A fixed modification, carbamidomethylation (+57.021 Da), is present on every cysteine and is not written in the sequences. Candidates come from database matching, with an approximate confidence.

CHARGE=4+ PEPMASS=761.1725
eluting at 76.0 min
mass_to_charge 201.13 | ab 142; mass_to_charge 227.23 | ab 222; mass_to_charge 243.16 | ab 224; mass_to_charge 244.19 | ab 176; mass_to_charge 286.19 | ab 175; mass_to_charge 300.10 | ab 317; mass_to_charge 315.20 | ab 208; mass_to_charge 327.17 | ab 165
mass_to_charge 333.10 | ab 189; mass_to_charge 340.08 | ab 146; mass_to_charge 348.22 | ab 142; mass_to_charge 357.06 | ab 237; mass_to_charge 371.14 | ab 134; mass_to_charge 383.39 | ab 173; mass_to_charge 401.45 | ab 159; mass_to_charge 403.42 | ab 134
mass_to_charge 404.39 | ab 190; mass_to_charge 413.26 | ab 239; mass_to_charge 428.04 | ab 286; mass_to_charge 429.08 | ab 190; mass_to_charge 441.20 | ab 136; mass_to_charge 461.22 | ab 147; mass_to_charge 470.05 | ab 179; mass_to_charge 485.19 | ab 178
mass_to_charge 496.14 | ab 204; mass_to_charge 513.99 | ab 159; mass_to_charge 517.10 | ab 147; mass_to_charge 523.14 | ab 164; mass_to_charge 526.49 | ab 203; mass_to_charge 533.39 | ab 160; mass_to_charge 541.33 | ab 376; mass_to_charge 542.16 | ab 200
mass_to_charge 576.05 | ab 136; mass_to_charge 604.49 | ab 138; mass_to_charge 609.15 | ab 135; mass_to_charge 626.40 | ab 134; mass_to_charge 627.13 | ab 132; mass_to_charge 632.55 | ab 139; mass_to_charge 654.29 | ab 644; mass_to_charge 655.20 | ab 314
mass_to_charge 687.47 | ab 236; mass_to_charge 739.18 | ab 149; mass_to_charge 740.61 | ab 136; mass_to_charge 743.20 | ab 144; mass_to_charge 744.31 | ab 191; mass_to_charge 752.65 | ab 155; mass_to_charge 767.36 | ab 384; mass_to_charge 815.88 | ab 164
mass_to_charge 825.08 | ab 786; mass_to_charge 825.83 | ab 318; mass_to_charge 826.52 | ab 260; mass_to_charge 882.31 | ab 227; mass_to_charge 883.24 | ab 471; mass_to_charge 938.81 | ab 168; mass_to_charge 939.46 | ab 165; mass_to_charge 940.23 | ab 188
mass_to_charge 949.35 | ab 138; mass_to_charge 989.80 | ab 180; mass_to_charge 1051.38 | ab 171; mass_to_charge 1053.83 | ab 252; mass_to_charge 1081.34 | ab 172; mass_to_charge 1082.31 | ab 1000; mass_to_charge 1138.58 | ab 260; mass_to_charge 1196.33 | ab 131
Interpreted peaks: y_3 = 333.10; b_4 = 357.06; b_5 = 428.04; b_6-H2O = 523.14; b_6 = 541.33; y_16+++ or a_7 = 626.40; b_7 = 654.29; b_7 isotope = 655.20; b_8 = 767.36; y_14++ = 825.08; y_15++ = 882.31; y_16++ = 938.81; y_9 = 1051.38; y_19++ = 1081.34
Hits:
- IGADAILLIGEVLDPLHLHELYLEAGEK: highly likely, 90%
Modified residues: none
Chemical formula: C140H225N33O42
Monoisotopic mass: 3040.6485 Da
Share of listed intensity explained: 30%
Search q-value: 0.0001
Protein match: Indole-3-glycerol phosphate synthase (trpC, P03964)
Organism: Bacillus subtilis
Observed mass: 3040.661 Da
Residues whose order the peaks leave open: I1-D4, G10-V12, P15-H19, E20-A25, G26-K28

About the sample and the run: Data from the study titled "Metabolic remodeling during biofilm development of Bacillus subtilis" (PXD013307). The sample comes from Bacillus subtilis subsp. subtilis NCIB 3610 = ATCC 6051 = DSM 10. Proteins were proteolysed with trypsin. Ions fragmented via HCD. Fragment tolerance: 0.5 m/z.